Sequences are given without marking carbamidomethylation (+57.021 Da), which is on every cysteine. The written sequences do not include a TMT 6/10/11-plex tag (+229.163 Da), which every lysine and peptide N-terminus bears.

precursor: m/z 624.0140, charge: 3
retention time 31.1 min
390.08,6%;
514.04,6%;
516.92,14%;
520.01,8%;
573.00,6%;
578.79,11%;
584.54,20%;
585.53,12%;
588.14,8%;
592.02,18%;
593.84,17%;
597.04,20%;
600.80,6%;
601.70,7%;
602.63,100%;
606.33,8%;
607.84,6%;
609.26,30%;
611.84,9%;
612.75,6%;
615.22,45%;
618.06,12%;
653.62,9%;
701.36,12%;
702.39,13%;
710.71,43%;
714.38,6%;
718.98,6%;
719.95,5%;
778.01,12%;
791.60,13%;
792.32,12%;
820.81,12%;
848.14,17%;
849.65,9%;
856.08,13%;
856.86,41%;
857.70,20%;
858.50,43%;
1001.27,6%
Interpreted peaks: 516.92 is b5^2; 597.04 is b6^2; 618.06 is parent-H2O^3; 653.62 is b7^2; 701.36 is b8-H2O^2; 710.71 is b8^2; 792.32 is b9^2
Proposed sequence: SKQTECLNYIR (strong)
PTMs: only the fixed ones
Formula: C75[13C]8H138N20[15N]2O24S
Precursor mass error: +0.9 ppm
Bonds covered: 5 of 10
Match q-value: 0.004
Source protein: Semaphorin-4D (SEMA4D, Q92854)
Protein's organism: Homo sapiens
Measured neutral mass: 1869.020 Da

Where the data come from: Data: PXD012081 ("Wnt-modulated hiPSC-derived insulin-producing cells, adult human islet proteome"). Origin (species): Homo sapiens. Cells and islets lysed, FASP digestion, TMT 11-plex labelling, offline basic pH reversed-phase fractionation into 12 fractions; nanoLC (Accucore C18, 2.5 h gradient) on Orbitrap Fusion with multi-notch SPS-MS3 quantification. Experimental condition: run type: fraction series; material: hiPSC-derived pancreatic endocrine cells and adult pancreatic islets (mixed in TMT pool); extract: basic pH reversed-phase peptide fraction. enzyme=trypsin. MS instrument: Orbitrap Fusion | fragmentation: CID. Fragments were measured at unit resolution, so match them within 0.5 m/z.